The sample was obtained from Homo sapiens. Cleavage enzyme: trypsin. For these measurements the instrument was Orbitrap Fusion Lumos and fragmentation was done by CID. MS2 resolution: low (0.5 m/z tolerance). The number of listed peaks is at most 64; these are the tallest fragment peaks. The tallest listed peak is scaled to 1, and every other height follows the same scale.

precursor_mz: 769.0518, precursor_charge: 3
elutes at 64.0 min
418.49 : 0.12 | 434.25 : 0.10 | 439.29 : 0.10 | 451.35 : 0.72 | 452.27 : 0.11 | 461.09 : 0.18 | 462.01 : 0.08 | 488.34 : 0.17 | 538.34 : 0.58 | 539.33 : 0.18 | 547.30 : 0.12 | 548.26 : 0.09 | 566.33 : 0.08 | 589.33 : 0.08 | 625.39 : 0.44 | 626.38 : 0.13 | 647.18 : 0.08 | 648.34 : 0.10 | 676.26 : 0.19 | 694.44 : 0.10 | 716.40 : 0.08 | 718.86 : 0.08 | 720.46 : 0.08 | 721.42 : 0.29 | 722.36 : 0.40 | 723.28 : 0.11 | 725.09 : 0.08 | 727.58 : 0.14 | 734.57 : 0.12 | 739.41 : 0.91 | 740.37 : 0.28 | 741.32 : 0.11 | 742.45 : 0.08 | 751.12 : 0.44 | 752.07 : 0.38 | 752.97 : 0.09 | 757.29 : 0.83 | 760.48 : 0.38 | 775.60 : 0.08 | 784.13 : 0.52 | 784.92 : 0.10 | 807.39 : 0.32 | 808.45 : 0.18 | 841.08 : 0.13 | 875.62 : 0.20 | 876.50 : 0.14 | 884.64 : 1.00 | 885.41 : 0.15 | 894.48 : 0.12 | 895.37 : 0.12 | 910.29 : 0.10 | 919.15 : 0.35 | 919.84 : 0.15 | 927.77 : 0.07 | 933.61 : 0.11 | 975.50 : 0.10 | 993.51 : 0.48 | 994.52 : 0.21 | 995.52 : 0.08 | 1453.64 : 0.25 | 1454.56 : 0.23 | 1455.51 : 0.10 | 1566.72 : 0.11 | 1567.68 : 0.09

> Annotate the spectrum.
451.35 -> y1 +K[+304.2071] | 538.34 -> y2 +S | 625.39 -> y3 +S | 739.41 -> y4 +N | 434.25 -> b1 +[+304.2071]-E | 547.30 -> b2 +I | 676.26 -> b3 +E | 807.39 -> b4 +M | 894.48 -> b5 +S | 993.51 -> b6 +V | 1453.64 -> b10 | 727.58 -> b10(2+) | 1566.72 -> b11 +I | 784.13 -> b11(2+) | 841.08 -> b12(2+) +N | 884.64 -> b13(2+) +S | 721.42 -> y4-H2O | 722.36 -> y4-NH3 | 975.50 -> b6-H2O | 875.62 -> b13-H2O(2+) | 919.15 -> b14-H2O(2+) | 648.34 -> a3 | 452.27 -> y1+i | 539.33 -> y2+i | 626.38 -> y3+i | 723.28 -> y4-NH3+i | 740.37 -> y4+i | 808.45 -> b4+i | 994.52 -> b6+i | 1454.56 -> b10+i | 1567.68 -> b11+i

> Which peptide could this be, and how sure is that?
[+304.2071]-EIEMSVDDDDINSSK[+304.2071] 99%

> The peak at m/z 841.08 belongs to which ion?
At m/z 841.08: b12(2+), corresponding to the first 12 residues (EIEMSVDDDDIN), charge 2+.

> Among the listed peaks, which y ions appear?
y1, y2, y3 and y4.